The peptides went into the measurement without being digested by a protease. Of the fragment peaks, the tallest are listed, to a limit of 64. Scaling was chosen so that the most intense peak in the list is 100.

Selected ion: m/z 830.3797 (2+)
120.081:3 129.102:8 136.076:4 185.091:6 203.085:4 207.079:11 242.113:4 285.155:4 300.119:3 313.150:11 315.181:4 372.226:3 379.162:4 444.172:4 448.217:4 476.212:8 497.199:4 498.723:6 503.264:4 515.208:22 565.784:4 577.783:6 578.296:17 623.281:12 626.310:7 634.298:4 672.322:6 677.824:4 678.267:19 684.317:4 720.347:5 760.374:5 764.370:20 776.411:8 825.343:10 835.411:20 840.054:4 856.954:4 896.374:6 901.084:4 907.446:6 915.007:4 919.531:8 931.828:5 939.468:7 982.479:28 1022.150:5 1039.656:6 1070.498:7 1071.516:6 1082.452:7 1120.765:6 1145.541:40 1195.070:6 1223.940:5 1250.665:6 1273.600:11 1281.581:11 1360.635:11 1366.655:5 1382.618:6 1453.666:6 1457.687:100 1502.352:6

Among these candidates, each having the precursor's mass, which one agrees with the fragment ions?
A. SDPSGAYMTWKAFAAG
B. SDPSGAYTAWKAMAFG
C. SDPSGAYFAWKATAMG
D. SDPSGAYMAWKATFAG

C. Matches among the b and y ions: 9 for A, 9 for B, 20 for C and 9 for D.

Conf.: 0.99
Peak annotations: 1457.687 y14 | 1145.541 y10 | 982.479 y9 | 515.208 b6 | 764.370 y7 | 835.411 y8 | 678.267 b7 | 578.296 y6 | 623.281 PSGAYF internal | 313.150 PSGA internal | 1360.635 y13 | 1273.600 y12 | 1281.581 b12 | 207.079 y2 | 825.343 b8 | 476.212 PSGAY internal | 1082.452 b10 | 185.091 PS internal | 1453.666 b14 | 896.374 b9 | 1382.618 b13 | 720.347 y14-H2O²⁺ | 497.199 b6-H2O | 203.085 AM internal | 242.113 PSG internal | 379.162 y4 | 315.181 WK internal | 444.172 b5 | 136.076 immonium Y | 372.226 KATA internal | 300.119 b3 | 120.081 immonium F